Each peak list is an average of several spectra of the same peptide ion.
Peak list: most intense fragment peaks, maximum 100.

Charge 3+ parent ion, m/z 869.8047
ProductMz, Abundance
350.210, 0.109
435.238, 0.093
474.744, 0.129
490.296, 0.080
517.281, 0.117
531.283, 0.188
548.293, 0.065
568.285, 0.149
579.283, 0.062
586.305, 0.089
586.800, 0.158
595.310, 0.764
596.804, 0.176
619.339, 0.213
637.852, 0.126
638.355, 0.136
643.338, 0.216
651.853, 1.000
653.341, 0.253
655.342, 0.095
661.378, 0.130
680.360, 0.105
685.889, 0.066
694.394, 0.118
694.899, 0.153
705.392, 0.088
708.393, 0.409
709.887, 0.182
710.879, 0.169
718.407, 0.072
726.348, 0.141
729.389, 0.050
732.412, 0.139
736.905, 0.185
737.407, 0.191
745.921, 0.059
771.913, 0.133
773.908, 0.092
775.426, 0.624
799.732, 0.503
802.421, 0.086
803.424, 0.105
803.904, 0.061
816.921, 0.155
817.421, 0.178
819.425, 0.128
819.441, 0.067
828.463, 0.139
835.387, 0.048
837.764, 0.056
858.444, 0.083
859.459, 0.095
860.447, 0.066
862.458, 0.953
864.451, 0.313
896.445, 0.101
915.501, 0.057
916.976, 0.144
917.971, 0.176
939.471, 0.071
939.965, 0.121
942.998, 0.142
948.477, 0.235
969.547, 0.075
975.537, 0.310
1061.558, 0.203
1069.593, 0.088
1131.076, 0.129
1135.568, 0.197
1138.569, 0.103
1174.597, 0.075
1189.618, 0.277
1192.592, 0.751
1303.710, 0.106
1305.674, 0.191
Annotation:
m/z 490.296: y4
m/z 619.339: y5 +E
m/z 718.407: y6 +V
m/z 775.426: y7 +G
m/z 862.458: y8 +S
m/z 975.537: y9 +L
m/z 1135.568: y10 +C(cam)
m/z 568.285: y10²⁺
m/z 1192.592: y11 +G
m/z 596.804: y11²⁺
m/z 1305.674: y12 +L
m/z 653.341: y12²⁺
m/z 709.887: y13²⁺ +L
m/z 773.908: y14²⁺ +Q
m/z 705.392: b7
m/z 819.441: b8 +N
m/z 948.477: b9 +E
m/z 474.744: b9²⁺
m/z 1061.558: b10 +L
m/z 531.283: b10²⁺
m/z 1189.618: b11 +Q
m/z 595.310: b11²⁺
m/z 651.853: b12²⁺ +L
m/z 708.393: b13²⁺ +L
m/z 736.905: b14²⁺ +G
m/z 816.921: b15²⁺ +C(cam)
m/z 916.976: b17²⁺ +LS
m/z 1174.597: b22²⁺
m/z 942.998: y17-H2O²⁺
m/z 586.305: b11-H2O²⁺
m/z 586.800: b11-NH3²⁺
m/z 643.338: b12-NH3²⁺
m/z 864.451: b16-H2O²⁺
m/z 737.407: b14²⁺+i
m/z 817.421: b15²⁺+i
Leading candidate: IGHLGNLNELQLLGC(cam)LSGVEMVLK
Est. probability: 99%
PTMs: carbamidomethylation on C15
Elemental formula: C114H195N31O34S2
Theoretical neutral mass: 2606.3924 Da
Matched intensity: 68%
Bonds covered: 15 of 23

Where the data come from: This sample is of Zea mays origin. Ion dissociation was performed by CID.